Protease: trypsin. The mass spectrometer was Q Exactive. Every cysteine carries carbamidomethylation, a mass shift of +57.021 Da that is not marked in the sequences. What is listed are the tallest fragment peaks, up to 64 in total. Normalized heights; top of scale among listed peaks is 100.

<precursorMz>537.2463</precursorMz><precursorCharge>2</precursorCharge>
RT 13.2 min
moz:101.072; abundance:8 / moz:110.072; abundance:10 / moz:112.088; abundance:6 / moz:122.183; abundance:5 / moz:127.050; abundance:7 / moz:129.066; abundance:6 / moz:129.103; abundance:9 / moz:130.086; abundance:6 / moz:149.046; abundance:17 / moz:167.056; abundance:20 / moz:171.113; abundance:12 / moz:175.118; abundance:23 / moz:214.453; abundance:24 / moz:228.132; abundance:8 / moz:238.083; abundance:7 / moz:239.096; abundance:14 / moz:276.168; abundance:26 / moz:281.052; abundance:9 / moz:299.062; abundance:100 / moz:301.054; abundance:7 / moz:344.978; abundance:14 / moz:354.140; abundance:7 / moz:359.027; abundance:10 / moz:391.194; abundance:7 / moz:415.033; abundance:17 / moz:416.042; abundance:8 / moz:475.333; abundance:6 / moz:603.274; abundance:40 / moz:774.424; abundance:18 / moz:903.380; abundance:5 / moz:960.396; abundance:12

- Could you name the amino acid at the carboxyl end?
  Arginine, written R.

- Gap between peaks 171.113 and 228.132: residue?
  Delta = 57.019; match: glycine (G) (residue mass 57.021).

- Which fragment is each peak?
  175.118 → y1
276.168 → y2
391.194 → y3
603.274 → y5
903.380 → y9
960.396 → y10
171.113 → b2
228.132 → b3
112.088 → Imm-R-NH3

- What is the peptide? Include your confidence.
  LGGAGDPDDTR
ID confidence: very strong
Next best: none close

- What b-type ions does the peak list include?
  b2 and b3.